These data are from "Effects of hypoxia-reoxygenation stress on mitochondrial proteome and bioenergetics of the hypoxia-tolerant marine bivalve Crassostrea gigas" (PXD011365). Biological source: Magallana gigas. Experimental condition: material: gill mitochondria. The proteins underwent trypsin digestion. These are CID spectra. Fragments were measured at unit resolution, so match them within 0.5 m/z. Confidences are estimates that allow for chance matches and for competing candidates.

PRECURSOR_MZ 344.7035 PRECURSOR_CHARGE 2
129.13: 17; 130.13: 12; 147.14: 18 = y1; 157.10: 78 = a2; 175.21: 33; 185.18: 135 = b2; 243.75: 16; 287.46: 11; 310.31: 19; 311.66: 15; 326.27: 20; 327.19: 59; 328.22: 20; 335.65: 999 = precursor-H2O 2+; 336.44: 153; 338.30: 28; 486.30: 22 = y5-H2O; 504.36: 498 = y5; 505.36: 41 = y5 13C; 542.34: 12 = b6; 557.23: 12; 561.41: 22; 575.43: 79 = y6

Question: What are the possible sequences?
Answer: LASQAAK [0.95]

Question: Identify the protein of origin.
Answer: Citrate synthase (A0A8W8MUL8), residues 460 to 466 (shared; other genes: 3).

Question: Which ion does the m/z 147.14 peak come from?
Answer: The peak at m/z 147.14 is assigned to y1, which represents the last residue (K), charge 1+.

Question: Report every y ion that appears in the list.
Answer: y1, y5 and y6.